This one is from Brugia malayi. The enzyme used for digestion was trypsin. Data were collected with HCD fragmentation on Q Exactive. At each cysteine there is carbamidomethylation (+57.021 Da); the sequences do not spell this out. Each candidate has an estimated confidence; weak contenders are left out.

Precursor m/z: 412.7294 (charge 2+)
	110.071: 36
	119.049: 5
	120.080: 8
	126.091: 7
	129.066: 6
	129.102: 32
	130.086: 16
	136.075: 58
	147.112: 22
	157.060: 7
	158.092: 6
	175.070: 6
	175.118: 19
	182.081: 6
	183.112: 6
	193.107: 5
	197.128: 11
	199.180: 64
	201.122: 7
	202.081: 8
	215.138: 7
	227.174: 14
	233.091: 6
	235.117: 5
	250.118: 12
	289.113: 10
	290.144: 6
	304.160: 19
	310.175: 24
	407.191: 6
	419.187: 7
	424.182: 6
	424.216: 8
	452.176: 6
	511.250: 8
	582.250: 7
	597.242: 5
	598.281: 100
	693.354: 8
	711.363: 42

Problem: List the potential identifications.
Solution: ILSSNYK
Confidence: 99%

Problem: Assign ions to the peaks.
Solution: y1 147.11 | y2 310.18 | y3 424.22 | y4 511.25 | y5 598.28 | y6 711.36 | b2 227.17 | y1-H2O 129.10 | y1-NH3 130.09 | y3-NH3 407.19 | y6-H2O 693.35 | a2 199.18 | int(SS-H2O) 157.06 | int(SS) 175.07 | int(LS-H2O) 183.11 | int(LS) 201.12 | int(SN) 202.08 | int(SSN) 289.11 | int(SSNY) 452.18 | immonium Y 136.08

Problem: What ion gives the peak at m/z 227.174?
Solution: The annotation at m/z 227.174 is b2, which stands for the first 2 residues (IL), charge 1+.